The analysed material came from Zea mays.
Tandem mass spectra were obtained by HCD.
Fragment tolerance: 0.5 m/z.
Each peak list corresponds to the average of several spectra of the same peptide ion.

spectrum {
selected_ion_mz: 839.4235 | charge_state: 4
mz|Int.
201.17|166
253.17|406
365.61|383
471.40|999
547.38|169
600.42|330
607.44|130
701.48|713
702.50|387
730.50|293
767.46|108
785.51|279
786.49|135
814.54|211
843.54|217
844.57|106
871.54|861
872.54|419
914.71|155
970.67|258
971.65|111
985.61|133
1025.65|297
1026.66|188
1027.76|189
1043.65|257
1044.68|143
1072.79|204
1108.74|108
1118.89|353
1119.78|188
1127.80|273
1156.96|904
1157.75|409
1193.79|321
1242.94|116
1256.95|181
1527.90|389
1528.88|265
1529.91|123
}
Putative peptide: DHILNHLSIPAAC[Carbamidomethyl]FTHPEISMVGLTEPQAR
Certainty: highly likely
Calculated mass: 3353.6649 Da; Intensity explained: 79%
Peak annotations: 253.17 b_2; 365.61 b_6^2; 471.40 y_4; 600.42 y_5; 701.48 y_6; 702.50 y_6 iso1; 730.50 b_6; 814.54 y_7; 843.54 b_7; 844.57 b_7 iso1; 871.54 y_8; 872.54 y_8 iso1; 914.71 b_16^2; 970.67 y_9; 971.65 y_9 iso1; 1025.65 b_9-18; 1027.76 b_18^2; 1043.65 b_9; 1044.68 b_9 iso1; 1072.79 y_19^2; 1118.89 b_20-18^2; 1127.80 b_20^2; 1156.96 y_21^2; 1242.94 b_22^2; 1256.95 y_23^2; 1527.90 y_14; 1528.88 y_14 iso1